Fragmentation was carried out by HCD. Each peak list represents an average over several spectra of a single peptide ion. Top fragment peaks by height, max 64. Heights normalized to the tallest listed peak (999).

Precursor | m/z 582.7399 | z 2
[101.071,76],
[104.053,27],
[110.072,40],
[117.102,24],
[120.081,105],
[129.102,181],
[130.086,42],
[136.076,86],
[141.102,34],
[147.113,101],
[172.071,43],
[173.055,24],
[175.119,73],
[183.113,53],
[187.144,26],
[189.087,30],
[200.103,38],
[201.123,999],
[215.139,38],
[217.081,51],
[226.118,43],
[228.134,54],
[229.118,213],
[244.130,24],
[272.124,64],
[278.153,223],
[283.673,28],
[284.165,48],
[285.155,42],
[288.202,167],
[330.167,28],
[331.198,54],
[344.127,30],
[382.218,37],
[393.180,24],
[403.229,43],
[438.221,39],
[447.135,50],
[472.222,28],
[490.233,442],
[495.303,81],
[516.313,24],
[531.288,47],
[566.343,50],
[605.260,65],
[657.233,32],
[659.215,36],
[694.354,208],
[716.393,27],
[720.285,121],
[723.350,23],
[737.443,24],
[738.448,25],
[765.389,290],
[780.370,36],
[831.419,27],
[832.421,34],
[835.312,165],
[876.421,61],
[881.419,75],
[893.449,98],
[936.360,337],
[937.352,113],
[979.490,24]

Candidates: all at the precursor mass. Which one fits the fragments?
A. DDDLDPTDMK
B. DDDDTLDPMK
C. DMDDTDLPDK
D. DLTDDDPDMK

D, peptide DLTDDDPDMK. For the b and y ions, the match counts are 3 for A, 3 for B, 1 for C and 10 for D.

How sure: 0.99
Interpreted peaks: 104.053: imm. M | 129.102: y1-H2O | 130.086: y1-NH3 | 147.113: y1 | 187.144: internal LT-CO | 189.087: internal TD-CO | 201.123: a2 | 215.139: internal LT | 217.081: internal TD | 229.118: b2 | 278.153: y2 | 330.167: b3 | 344.127: internal PDM | 393.180: y3 | 447.135: internal TDDD | 472.222: y4-H2O | 490.233: y4 | 605.260: y5 | 657.233: b6-H2O | 720.285: y6 | 835.312: y7 | 936.360: y8 | 937.352: y8 isotope